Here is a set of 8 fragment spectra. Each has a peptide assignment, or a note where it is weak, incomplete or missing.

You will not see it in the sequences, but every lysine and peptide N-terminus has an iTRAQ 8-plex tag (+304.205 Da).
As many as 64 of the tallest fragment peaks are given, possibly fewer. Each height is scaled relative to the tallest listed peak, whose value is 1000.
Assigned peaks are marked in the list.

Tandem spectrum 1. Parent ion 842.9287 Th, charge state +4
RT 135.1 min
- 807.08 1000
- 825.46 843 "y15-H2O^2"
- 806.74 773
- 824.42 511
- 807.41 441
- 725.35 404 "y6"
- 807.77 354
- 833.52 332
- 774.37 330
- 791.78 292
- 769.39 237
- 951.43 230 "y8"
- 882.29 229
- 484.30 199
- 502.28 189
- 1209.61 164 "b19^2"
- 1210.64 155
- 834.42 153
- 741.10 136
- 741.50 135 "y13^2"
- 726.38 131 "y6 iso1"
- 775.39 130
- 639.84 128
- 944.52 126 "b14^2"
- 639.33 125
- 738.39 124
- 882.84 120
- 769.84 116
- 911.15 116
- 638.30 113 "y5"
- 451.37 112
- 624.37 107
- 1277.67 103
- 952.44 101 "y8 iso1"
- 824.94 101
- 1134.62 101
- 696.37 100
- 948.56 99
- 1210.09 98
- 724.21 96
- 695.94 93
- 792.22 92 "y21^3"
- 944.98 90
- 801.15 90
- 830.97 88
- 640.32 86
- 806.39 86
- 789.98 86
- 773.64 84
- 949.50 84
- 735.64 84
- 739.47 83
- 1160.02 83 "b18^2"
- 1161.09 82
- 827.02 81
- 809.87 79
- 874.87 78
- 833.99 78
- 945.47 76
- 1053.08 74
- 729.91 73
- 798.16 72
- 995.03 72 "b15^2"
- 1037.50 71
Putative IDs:
#1 VLYDAEISQIHQSVTDTNVILSM[Oxidation]DNSR	90%

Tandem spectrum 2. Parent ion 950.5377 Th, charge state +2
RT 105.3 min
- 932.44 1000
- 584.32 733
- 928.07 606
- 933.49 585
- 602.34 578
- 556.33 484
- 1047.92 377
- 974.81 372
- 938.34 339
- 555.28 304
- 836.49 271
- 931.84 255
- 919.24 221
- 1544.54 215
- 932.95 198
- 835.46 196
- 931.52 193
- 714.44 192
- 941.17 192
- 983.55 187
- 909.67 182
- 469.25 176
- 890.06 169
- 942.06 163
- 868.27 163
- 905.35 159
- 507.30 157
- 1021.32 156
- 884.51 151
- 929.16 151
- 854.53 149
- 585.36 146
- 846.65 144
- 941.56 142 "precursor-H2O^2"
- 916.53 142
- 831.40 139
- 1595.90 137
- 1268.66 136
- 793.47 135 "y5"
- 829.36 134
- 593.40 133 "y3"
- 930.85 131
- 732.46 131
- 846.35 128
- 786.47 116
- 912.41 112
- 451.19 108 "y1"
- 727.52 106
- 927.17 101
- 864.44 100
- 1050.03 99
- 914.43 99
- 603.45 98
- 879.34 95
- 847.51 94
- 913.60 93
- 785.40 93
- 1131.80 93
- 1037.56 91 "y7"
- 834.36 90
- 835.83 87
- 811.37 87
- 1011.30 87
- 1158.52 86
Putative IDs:
#1 SLGMAVEDTVAAK	55%

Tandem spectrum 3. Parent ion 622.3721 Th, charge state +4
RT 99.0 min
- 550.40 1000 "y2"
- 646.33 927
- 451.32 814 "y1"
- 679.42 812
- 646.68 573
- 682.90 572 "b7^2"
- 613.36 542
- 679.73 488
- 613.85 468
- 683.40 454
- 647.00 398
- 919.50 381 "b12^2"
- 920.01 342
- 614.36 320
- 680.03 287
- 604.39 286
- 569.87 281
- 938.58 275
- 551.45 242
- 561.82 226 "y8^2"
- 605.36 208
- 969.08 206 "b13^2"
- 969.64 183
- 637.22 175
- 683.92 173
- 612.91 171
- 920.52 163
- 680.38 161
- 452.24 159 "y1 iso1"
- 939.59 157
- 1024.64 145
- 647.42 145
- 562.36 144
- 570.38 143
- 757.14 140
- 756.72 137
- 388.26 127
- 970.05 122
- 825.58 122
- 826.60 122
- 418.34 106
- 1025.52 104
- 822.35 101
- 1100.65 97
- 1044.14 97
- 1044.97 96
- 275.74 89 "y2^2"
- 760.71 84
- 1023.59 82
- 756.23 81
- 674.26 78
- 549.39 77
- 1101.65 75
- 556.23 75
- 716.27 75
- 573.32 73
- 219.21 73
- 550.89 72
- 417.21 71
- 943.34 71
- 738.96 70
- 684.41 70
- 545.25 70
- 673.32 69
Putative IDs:
#1 KAEVNTIPGFDGVVK	90%

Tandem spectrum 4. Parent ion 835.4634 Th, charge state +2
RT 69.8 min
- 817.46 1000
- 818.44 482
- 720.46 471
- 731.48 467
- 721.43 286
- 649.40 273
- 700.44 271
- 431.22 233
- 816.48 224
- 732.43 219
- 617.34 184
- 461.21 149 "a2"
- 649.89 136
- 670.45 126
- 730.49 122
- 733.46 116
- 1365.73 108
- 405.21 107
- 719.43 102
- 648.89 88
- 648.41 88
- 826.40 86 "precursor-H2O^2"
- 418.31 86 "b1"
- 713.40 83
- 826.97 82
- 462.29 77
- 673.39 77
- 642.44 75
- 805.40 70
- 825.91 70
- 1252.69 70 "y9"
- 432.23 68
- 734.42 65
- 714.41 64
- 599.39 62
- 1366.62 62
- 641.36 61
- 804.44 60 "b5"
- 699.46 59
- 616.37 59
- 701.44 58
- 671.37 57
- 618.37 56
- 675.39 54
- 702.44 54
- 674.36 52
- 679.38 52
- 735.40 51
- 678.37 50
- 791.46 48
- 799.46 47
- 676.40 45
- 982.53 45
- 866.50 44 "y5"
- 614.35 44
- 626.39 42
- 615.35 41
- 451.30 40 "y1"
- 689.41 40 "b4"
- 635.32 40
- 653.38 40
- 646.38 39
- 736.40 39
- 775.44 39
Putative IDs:
#1 LAAEDATNEK	90%

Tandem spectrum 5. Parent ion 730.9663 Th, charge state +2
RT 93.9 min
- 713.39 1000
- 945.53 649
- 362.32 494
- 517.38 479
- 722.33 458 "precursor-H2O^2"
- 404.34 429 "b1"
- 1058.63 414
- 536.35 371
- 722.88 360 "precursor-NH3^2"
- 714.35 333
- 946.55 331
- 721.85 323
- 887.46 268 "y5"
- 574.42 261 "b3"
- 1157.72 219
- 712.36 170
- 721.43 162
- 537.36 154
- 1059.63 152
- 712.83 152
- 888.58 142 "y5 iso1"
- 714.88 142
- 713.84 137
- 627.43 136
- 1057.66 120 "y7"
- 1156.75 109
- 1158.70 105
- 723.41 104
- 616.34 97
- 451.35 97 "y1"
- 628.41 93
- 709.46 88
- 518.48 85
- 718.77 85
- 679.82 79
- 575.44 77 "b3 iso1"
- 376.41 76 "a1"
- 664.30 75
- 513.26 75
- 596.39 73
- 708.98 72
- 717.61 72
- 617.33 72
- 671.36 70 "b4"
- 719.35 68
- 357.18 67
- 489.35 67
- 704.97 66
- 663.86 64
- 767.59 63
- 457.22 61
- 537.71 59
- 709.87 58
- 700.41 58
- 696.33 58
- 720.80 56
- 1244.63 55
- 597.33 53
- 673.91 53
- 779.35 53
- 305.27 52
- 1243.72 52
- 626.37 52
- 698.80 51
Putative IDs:
#1 VGLPPLEK	85%

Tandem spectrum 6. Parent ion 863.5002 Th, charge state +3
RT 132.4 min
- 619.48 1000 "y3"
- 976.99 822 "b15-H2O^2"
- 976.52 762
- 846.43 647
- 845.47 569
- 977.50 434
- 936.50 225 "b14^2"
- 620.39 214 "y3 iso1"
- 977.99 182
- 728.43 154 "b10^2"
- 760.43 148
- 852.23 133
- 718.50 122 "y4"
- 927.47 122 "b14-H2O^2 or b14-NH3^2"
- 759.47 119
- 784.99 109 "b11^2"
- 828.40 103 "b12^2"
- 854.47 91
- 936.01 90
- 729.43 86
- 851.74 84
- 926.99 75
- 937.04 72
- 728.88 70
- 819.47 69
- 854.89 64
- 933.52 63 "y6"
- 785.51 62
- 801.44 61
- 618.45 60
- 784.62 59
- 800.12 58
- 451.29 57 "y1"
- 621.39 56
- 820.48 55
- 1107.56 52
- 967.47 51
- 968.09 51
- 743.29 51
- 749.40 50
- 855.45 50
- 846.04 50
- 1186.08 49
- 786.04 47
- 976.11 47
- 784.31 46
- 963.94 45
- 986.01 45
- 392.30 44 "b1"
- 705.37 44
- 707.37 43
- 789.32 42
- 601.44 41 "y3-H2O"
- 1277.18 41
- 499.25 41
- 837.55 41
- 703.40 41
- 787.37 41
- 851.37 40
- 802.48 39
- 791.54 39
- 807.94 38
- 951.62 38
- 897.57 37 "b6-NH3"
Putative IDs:
#1 SPAQILQWQVLSNTVPAK	90%

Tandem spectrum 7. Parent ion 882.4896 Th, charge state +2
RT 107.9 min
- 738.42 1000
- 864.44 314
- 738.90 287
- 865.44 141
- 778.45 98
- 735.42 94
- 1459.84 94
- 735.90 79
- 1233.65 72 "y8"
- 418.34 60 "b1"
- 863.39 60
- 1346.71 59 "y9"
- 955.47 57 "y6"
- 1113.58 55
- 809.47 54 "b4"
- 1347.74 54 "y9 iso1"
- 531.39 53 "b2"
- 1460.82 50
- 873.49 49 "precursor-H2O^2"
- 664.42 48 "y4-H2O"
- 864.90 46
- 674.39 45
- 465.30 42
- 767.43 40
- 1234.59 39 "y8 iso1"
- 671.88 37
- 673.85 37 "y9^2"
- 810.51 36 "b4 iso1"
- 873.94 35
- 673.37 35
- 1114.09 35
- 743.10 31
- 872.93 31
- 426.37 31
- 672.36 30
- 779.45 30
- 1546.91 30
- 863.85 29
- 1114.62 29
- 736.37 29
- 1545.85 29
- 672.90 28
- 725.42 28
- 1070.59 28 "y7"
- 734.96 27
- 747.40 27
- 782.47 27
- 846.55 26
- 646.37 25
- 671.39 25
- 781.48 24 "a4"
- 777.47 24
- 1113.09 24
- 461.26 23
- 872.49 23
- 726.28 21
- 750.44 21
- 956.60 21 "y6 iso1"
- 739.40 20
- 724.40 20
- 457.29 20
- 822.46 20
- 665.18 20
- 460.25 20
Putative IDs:
#1 LIYDSWSSGK	90%

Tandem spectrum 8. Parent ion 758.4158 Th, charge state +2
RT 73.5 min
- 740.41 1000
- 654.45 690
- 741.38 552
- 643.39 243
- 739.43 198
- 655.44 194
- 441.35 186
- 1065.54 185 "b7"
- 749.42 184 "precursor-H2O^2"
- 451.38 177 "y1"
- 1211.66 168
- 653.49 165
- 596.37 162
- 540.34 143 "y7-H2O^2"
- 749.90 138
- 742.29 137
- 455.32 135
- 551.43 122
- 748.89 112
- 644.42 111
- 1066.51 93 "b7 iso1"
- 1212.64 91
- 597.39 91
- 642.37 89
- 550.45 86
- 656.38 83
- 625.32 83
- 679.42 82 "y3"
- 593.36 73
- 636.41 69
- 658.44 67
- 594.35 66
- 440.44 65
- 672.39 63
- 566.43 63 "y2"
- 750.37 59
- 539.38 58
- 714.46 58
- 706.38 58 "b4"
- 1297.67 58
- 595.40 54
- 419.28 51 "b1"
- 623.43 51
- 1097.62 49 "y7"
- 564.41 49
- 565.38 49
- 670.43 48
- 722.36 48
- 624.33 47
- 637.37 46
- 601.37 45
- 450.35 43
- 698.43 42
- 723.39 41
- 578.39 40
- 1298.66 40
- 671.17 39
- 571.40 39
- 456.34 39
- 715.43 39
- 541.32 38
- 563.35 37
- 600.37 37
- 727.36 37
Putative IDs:
#1 NASEMIDK	90%

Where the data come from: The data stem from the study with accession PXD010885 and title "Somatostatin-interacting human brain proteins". Species sampled: Homo sapiens. Experimental condition: material: brain frontal lobe extract; clinical group: non-dementia postmortem; extract: streptavidin affinity capture eluate with biotinylated somatostatin peptide baits; mixed baits: SST28, SST14, SST14Δ7–10 control. Cleaved with trypsin. Fragmentation by CID; spectra measured on Orbitrap Fusion ETD. Fragment m/z values are accurate only to about 0.5.